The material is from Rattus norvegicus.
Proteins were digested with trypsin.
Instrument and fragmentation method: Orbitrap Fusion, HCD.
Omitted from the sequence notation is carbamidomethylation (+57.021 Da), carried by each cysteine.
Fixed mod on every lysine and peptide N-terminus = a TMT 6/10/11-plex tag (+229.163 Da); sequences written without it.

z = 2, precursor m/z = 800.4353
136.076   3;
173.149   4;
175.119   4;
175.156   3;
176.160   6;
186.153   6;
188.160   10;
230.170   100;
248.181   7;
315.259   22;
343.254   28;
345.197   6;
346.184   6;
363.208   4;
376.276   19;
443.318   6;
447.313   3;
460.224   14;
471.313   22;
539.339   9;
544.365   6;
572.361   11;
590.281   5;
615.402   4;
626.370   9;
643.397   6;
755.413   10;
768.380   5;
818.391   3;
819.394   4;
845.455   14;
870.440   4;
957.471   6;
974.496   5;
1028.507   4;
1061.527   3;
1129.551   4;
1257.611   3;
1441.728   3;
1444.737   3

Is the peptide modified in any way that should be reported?
None to report.

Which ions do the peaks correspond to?
376.276  y1+
539.339  y2+
626.370  y3+
755.413  y4+
870.440  y5+
957.471  y6+
1028.507  y7+
1129.551  y8+
1257.611  y9+
343.254  b1+
471.313  b2+
572.361  b3+
643.397  b4+
845.455  b6+
974.496  b7+
1061.527  b8+
315.259  a1+
443.318  a2+
544.365  a3+
615.402  a4+
136.076  immonium Y
230.170  cleaved tag

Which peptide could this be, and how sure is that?
LQTASDESYK (firm)

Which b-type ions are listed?
b1, b2, b3, b4, b6, b7 and b8.

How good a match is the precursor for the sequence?
Calc. m/z 800.4351, error +0.2 ppm.

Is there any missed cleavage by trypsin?
Zero missed sites.